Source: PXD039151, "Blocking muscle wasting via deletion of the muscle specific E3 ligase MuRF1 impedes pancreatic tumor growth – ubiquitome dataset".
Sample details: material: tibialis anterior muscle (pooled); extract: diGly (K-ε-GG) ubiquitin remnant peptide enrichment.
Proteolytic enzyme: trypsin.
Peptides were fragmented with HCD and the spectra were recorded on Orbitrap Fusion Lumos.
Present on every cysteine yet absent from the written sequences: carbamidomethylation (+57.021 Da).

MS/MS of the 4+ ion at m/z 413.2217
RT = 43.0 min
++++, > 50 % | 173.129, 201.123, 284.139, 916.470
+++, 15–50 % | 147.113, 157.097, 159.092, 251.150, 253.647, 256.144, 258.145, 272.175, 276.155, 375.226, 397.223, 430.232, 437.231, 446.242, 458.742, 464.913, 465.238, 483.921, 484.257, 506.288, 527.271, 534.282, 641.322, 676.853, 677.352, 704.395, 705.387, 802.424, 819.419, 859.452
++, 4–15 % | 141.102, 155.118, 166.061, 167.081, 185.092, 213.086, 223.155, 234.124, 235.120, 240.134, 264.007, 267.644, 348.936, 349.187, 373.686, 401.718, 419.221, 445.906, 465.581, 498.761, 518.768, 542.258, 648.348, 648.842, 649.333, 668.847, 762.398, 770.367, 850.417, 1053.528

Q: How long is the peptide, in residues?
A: The peptide is 13 residues long.

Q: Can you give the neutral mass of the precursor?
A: By the relation M = (m/z − 1.00728) × 4, M is 1648.858 Da.

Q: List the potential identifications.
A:
  LSPWIHPDSK(+114.04)VEK (0.99)

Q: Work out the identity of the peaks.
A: [(147.113, "y1"), (159.092, "imm. W"), (173.129, "a2"), (201.123, "b2"), (258.145, "y2-H2O"), (276.155, "y2"), (375.226, "y3"), (397.223, "internal-PWI"), (437.231, "internal-WIH"), (458.742, "y7++"), (483.921, "y11+++"), (484.257, "b4"), (527.271, "y8++"), (534.282, "internal-PWIH"), (542.258, "internal-PDSK(+114.04)"), (641.322, "internal-PDSK(+114.04)V"), (676.853, "y10++"), (677.352, "y10++ isotope"), (704.395, "y5"), (770.367, "internal-PDSK(+114.04)VE"), (819.419, "y6"), (916.470, "y7"), (1053.528, "y8")]